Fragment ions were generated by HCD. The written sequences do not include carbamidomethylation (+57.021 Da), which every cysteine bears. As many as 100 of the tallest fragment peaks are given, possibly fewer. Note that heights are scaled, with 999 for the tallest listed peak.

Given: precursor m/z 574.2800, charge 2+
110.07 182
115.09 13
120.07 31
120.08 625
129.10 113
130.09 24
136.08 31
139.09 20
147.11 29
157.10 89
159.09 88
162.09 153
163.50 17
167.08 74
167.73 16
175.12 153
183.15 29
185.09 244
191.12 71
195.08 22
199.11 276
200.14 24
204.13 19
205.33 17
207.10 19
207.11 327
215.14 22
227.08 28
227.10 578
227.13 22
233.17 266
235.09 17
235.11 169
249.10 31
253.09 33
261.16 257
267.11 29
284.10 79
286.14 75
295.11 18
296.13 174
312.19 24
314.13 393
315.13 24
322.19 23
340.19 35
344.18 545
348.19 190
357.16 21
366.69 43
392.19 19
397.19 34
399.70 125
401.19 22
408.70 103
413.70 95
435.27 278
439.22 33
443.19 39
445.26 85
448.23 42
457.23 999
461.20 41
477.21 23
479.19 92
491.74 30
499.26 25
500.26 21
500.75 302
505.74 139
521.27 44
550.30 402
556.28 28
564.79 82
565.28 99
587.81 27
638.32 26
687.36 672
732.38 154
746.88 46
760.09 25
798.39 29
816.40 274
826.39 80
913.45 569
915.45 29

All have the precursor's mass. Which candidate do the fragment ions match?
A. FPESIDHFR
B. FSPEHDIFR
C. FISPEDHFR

The peptide is FSPEHDIFR (B).

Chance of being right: 99%
Labelled peaks:
y1: 175.12
y2: 322.19
y3: 435.27
y4: 550.30
y5: 687.36
y5^2: 344.18
y6: 816.40
y6^2: 408.70
y7: 913.45
y7^2: 457.23
y8^2: 500.75
b2: 235.11
b4: 461.20
b7^2: 413.70
y6-18: 798.39
y6-18^2: 399.70
y7-18^2: 448.23
y8-18^2: 491.74
b4-18: 443.19
a2: 207.11
precursor-18^2: 565.28
int. SP-28: 157.10
int. SP-18: 167.08
int. SP: 185.09
int. PE-28: 199.11
int. PE: 227.10
int. IF-28: 233.17
int. EH-18: 249.10
int. HD: 253.09
int. IF: 261.16
int. EH: 267.11
int. SPE-18: 296.13
int. SPE: 314.13
int. PEHD: 479.19
immonium H: 110.07
immonium F: 120.08